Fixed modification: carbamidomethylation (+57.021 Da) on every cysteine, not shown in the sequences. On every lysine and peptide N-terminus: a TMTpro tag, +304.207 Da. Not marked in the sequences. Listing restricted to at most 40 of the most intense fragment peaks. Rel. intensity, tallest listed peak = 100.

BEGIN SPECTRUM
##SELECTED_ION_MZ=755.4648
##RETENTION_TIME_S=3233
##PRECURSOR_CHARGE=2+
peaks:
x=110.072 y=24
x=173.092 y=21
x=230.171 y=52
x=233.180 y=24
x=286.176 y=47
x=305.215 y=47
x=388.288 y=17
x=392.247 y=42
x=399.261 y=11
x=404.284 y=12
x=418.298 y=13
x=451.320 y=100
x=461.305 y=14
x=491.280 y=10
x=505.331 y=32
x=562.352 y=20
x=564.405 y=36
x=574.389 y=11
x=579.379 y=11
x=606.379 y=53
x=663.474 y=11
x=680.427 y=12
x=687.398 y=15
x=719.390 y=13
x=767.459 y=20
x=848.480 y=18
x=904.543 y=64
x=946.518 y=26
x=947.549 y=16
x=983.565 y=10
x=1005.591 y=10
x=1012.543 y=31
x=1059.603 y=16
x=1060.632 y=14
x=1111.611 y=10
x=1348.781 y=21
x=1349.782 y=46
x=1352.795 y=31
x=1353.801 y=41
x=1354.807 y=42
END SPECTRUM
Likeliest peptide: EGQVEVLK
How sure: likely, 75%
Competing matches: anything else - long shot, 25%
Peaks accounted for: 305.215 = tag ion, 451.320 = y1, 491.280 = b2, 564.405 = y2, 663.474 = y3, 946.518 = b6, 1059.603 = b7

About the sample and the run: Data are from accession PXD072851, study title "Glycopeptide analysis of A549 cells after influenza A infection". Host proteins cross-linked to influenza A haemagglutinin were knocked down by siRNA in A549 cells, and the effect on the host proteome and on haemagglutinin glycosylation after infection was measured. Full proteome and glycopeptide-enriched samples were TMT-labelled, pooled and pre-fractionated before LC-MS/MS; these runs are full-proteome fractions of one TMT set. Cells lysed in strong lysis buffer, trypsin digestion, TMT labelling, glycopeptide enrichment with phenylboronic acid beads (glyco proteome), off-line pre-fractionation, nano-LC-MS/MS on Orbitrap (Q Exactive Plus / Exploris 480). Recorded for this sample: organism: Homo sapiens; influenza A virus; strain: A549; material: cells; fraction: F14. Digest: trypsin. Fragmentation used: HCD.